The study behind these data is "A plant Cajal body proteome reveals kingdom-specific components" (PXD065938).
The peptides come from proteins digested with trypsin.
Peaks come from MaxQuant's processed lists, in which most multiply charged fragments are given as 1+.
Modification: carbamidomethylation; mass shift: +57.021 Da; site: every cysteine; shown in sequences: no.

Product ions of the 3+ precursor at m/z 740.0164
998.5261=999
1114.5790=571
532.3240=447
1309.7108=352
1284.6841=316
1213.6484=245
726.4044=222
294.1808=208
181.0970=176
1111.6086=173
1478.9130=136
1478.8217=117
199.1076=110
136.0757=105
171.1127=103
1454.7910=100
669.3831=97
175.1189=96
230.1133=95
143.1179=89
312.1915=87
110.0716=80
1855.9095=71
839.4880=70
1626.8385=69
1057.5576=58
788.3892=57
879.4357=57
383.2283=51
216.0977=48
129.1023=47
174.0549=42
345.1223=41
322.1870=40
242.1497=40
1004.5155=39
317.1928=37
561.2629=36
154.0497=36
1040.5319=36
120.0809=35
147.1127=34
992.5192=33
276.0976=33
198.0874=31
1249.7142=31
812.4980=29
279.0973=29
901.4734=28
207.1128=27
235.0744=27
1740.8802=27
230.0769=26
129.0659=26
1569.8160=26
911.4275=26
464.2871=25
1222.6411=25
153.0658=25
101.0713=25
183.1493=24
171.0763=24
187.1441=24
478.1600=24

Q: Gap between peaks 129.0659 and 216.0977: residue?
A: That is a gap of 87.0318, so it matches serine (S) (residue mass 87.0320).

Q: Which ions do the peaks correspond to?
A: 175.12 -> y1 +R, 322.19 -> y2 +F, 532.32 -> y4 +PI, 669.38 -> y5 +H, 726.40 -> y6 +G, 839.49 -> y7 +L, 1057.56 -> y8 +W[Dioxidation], 1114.58 -> y9 +G, 1213.65 -> y10 +V, 1284.68 -> y11 +A, 1454.79 -> y13 +GI, 1569.82 -> y14 +D, 1626.84 -> y15 +G, 1740.88 -> y16 +N, 1855.91 -> y17 +D, 129.07 -> b2 +AG, 216.10 -> b3 +S, 478.16 -> b5 +M[Oxidation]D, 1040.53 -> y8-17, 198.09 -> b3-18, 345.12 -> b4-18, 101.07 -> a2, 143.12 -> internal GI-28, 171.11 -> internal GI, 230.08 -> internal DN, 235.07 -> internal SM[Oxidation], 242.15 -> internal GIA, 276.10 -> internal GW[Dioxidation], 110.07 -> immonium H, 120.08 -> immonium F

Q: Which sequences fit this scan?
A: AGSM[Oxidation]DNGDGIAVGW[Dioxidation]LGHPIFR
Est. probability: 0.90

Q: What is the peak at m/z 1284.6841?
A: Peak at m/z 1284.6841, assigned y11: the last 11 residues (AVGWLGHPIFR), charge 1+.